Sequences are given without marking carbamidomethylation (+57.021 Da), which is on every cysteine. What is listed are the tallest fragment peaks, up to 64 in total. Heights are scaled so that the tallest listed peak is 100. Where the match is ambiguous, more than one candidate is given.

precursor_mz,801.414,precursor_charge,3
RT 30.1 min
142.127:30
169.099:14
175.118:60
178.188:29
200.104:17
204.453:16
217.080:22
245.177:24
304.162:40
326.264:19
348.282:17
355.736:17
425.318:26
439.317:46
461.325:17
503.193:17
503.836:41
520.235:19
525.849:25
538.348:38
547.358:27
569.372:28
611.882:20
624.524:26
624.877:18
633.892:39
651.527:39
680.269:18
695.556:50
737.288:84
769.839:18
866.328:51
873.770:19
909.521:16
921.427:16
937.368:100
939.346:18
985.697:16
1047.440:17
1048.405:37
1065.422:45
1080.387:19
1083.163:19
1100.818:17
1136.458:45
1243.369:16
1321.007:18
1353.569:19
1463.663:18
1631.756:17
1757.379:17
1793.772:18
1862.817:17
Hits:
1) [Dimethyl:2H(4)]-TK[Dimethyl:2H(4)]VK[Dimethyl:2H(4)]AAPEESEAQAEGCSEER - 0.90
Cleavages seen: 14 of 20
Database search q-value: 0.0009
Protein: H/ACA ribonucleoprotein complex subunit 2 (Nhp2, Q9CRB2)
Neutral mass: 2401.220 Da
Residues the ladder does not order: T1-A5, P7-E8, S18-E19
Peak assignments: y8 = 937.368, y6 = 737.288, y1 = 175.118, y7 = 866.328, b6 = 695.556, y9 = 1065.422, y10 = 1136.458, y2 = 304.162, b11^2 = 633.892, y9-NH3 = 1048.405, b10^2 = 569.372, b5 = 624.524, b9^2 = 525.849, int ES = 217.080, y4 = 520.235, y5 = 680.269, b11-H2O^2 = 624.877, b6^2 = 348.282, int AQ = 200.104, b8^2 = 461.325

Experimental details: The analysed material came from Mus musculus. Digestion was done with trypsin. Instrument: LTQ Orbitrap (fragmentation by HCD).